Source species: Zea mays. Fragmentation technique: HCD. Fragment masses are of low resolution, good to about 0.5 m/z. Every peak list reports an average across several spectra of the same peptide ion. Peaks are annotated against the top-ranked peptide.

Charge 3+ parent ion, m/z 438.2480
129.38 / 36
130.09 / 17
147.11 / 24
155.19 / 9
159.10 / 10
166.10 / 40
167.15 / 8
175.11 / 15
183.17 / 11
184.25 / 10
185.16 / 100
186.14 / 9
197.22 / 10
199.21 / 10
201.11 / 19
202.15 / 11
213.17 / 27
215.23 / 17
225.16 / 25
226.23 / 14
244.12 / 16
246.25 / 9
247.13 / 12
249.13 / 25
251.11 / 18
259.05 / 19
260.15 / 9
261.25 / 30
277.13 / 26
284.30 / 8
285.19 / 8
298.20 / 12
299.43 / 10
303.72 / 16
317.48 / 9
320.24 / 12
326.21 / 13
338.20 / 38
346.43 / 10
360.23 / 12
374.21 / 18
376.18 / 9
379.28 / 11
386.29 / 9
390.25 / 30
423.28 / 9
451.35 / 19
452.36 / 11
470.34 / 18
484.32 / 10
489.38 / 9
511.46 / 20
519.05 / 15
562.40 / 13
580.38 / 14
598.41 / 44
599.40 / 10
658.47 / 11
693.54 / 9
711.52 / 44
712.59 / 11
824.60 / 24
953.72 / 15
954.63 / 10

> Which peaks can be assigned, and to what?
- 147.11: y1
- 185.16: a2
- 213.17: b2
- 261.25: y2
- 360.23: b3
- 374.21: y3
- 470.34: b8²⁺
- 489.38: b4
- 511.46: y4
- 598.41: y5
- 599.40: y5 iso1
- 711.52: y6
- 712.59: y6 iso1
- 824.60: y7
- 953.72: y8
- 954.63: y8 iso1

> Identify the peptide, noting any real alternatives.
LVM(ox)EILSHINK
Chance of being right: 99%
Also possible: -

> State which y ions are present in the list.
y1, y2, y3, y4, y5, y6, y7 and y8.

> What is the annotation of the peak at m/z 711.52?
The signal at m/z 711.52 corresponds to y6, namely the last 6 residues (LSHINK), charge 1+.

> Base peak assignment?
The signal at m/z 185.16 is annotated a2: the first 2 residues (LV), charge 1+, minus CO.